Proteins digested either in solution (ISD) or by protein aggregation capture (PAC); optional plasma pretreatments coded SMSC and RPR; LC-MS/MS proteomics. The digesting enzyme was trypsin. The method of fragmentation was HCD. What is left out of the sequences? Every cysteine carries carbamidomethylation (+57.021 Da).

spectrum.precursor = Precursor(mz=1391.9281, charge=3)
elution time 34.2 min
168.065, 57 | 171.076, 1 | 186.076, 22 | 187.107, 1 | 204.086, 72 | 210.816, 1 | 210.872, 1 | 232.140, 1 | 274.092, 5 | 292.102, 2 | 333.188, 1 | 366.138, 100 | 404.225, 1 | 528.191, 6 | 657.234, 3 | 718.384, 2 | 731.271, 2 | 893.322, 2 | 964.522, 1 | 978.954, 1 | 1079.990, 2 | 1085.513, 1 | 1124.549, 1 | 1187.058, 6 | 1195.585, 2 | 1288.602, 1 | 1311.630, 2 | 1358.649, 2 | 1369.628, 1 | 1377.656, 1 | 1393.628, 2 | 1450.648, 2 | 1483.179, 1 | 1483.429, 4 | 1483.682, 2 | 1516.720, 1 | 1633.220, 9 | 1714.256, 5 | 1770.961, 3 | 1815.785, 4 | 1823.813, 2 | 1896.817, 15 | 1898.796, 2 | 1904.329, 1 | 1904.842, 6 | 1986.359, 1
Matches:
  ITPNNNGTYACFVSNLATGR with an N-glycan of about 2003 Da, composition not settled, taking the precursor as the M+1 isotope peak | fairly confident
Precursor neutral mass: 4172.762 Da
Ion assignments: 168.065 oxonium HexNAc-2H2O | 186.076 oxonium HexNAc-H2O | 187.107 VS internal | 204.086 oxonium HexNAc | 232.140 y2 | 274.092 oxonium NeuAc-H2O | 292.102 oxonium NeuAc | 333.188 y3 | 366.138 oxonium HexHexNAc | 404.225 y4 | 528.191 oxonium Hex2HexNAc | 657.234 oxonium HexHexNAcNeuAc | 718.384 y7 | 964.522 y9 | 1085.513 Y0²⁺ | 1124.549 y10 | 1187.058 Y1²⁺ | 1195.585 y11 | 1288.602 Y2²⁺ | 1358.649 y12 | 1369.628 Y3²⁺ | 1450.648 Y4²⁺ | 1516.720 y14